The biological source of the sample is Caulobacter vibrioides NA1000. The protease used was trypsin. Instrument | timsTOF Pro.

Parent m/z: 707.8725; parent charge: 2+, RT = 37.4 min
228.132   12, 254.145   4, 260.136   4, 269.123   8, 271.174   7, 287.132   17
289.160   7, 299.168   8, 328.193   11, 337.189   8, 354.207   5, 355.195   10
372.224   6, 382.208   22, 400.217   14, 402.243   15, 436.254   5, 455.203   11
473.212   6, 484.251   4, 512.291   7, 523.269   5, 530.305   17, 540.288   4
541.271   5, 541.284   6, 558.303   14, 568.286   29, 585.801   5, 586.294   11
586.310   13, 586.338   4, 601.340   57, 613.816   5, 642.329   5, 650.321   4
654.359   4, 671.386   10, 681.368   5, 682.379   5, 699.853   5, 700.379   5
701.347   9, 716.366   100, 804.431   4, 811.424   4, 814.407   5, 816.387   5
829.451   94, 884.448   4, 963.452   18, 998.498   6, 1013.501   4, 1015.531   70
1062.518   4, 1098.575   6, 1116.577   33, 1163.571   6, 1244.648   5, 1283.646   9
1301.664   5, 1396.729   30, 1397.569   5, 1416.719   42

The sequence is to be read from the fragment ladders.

The precursor ion at m/z 707.8725 carries charge 2+, so its neutral mass is 1413.730 Da.

From a start of water plus a proton (19.018), the y ions read from the C-terminal end:
y2 289.160: +270.142 = a gap that could be N + R
y3 402.243: +113.083 = L/I
y4 530.305: +128.062 = Q
y5 601.340: +71.035 = A
y6 716.366: +115.026 = D
y7 829.451: +113.085 = L/I
y8 1015.531: +186.080 = W
y9 1116.577: +101.046 = T
y? 1244.648: +128.071 = a gap that could be Q, or A + G
y? 1301.664: +57.016 = G
The gap from the last y ion to the whole peptide (MH+) is 113.07, which corresponds to L/I

From the N-terminus, the b series, with one proton (1.007) as its origin:
b? 228.132: +227.125 = a gap that could be A + R, or L/I + N, or Q + V
b? 299.168: +71.036 = A
b? 400.217: +101.049 = T
b? 586.294: +186.077 = W
b? 814.407: +228.113 = a gap that could be D + L/I, or E + V, or M + P
b? 1013.501: +199.094 = a gap that could be A + Q
Difference between MH+ less water and the last b ion: 383.23 = an open gap

Between the cleavages of b 228.132 and y 1244.648, by the precursor mass: 57.04 = G

These steps get as far as LGGATWLDAQL<gap 270.142>, leaving the gaps open. Each L may be isoleucine.

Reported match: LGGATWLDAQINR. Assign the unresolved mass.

- NR: calculated 270.144, observed 270.142
Calculated mass 1413.736 Da; observed 1413.730 Da.

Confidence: 99%
Fragment ions: 228.132 = b3, 271.174 = a4, 287.132 = internal-GGAT, 289.160 = y2, 299.168 = b4, 372.224 = a5, 382.208 = b5-H2O, 400.217 = b5, 402.243 = y3, 512.291 = y4-H2O, 530.305 = y4, 558.303 = a6, 568.286 = b6-H2O, 585.801 = y10-NH3^2+, 586.294 = b6, 601.340 = y5, 613.816 = y11-H2O^2+, 642.329 = y12-H2O^2+, 681.368 = b7-H2O, 716.366 = y6, 814.407 = b8, 829.451 = y7, 998.498 = y8-NH3, 1013.501 = b10, 1015.531 = y8, 1098.575 = y9-H2O, 1116.577 = y9, 1244.648 = y11, 1283.646 = y12-H2O, 1301.664 = y12